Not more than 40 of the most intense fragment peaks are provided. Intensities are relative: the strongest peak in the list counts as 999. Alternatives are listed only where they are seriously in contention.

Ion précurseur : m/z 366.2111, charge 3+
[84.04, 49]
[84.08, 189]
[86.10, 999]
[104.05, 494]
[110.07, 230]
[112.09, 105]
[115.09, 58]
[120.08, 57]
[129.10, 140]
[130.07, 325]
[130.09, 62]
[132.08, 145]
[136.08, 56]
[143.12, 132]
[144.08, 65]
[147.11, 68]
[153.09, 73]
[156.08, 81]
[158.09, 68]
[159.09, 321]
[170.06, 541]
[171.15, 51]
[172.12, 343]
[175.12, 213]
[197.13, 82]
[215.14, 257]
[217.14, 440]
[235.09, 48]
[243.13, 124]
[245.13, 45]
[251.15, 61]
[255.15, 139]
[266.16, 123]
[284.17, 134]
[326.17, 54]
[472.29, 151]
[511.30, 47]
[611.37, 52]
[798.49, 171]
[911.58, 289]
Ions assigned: 86.10 is immonium L/I, 104.05 is immonium M, 217.14 is a2, 110.07 is immonium H, 84.08 is immonium K-NH3, 129.10 is y1-H2O, 284.17 is y2, 266.16 is y2-H2O, 147.11 is y1, 130.09 is y1-NH3, 84.04 is immonium E-H2O, 511.30 is y4, 245.13 is b2
Peptide: MIELVNIHK, 0.99
Modifications: none; Formula: C49H85N13O13S; Calculated monoisotopic mass: 1095.6111 Da; Mass error: +0.4 ppm; Share of listed intensity explained: 43%; Backbone bonds with an ion: 4 of 8; Protein's organism: Priestia megaterium; Neutral mass: 1095.611 Da; Residues whose order the peaks leave open: M1-I2, E3-V5, N6-I7

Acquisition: The sample originates from Priestia megaterium NBRC 15308 = ATCC 14581. Sample conditions: strain: NBRC 15308 (ATCC 14581). Protein digestion was performed with trypsin. Instrument for these spectra: Q Exactive.